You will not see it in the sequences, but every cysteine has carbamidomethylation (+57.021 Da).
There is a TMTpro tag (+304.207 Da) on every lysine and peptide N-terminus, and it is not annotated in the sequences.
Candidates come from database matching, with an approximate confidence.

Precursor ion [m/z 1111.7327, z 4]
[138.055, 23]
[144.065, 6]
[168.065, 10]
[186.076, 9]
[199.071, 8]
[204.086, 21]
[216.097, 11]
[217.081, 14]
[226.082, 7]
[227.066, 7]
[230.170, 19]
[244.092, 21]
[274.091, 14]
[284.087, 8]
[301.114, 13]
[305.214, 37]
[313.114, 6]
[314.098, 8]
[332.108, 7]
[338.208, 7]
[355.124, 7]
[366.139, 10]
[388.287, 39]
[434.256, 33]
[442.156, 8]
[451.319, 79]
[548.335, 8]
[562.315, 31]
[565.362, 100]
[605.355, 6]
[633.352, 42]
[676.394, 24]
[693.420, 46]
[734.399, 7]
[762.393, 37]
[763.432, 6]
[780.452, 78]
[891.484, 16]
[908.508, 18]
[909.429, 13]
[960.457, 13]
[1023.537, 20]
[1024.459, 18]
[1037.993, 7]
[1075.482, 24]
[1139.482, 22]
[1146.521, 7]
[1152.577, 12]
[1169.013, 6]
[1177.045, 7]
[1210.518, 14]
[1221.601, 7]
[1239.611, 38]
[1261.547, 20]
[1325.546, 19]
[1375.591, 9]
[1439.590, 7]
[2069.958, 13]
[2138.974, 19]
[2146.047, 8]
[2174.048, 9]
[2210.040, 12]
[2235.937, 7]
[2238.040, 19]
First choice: EQAEM[Oxidation]DDADNS[Phospho]EKS[Phospho]VNEENGEVSEDQSQNK [0.85]; alternatively EQAEM[Oxidation]DDADNSEKS[Phospho]VNEENGEVS[Phospho]EDQSQNK [0.10]; alternatively EQAEM[Oxidation]DDADNS[Phospho]EKSVNEENGEVS[Phospho]EDQSQNK [0.05]
The fragments leave the site open.
Mods: oxidation on M5, phosphorylation on S11 and phosphorylation on S14; Mass error: -0.5 ppm; Observed mass: 4442.902 Da
Fragment ions (first sequence):
* 565.362 = y2
* 451.319 = y1
* 780.452 = y4
* 693.420 = y3
* 633.352 = b3
* 1239.611 = y8
* 305.214 = whole tag
* 762.393 = b4
* 434.256 = b1
* 562.315 = b2
* 1075.482 = b7-CH4SO
* 676.394 = y3-NH3
* 1139.482 = b7
* 244.092 = internal-NE
* 1261.547 = b9-CH4SO
* 1023.537 = y6
* 1325.546 = b9
* 1024.459 = b6
* 908.508 = y5
* 891.484 = y5-NH3
* 217.081 = internal-SE
* 1210.518 = b8
* 909.429 = b5
* 301.114 = internal-ADN
* 2069.958 = b13-H3PO4
* 960.457 = b6-CH4SO
* 1152.577 = y7
* 216.097 = internal-QS
* 1375.591 = b10-CH4SO
* 548.335 = y2-NH3
* 199.071 = internal-SE-H2O
* 314.098 = internal-SED-H2O
* 226.082 = internal-NE-H2O
* 1146.521 = b8-CH4SO
* 332.108 = internal-SED
* 1221.601 = y8-H2O
* 1439.590 = b10
* 734.399 = a4
* 605.355 = a3
* 763.432 = y4-NH3

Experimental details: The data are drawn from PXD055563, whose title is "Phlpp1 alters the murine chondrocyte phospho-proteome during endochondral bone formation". The sample was obtained from Mus musculus. Sample details: material: chondrocytes; extract: phosphopeptide enriched (Fe-NTA); fraction: 11. Enzyme used for proteolysis: trypsin. Instrument of acquisition: Orbitrap Fusion Lumos.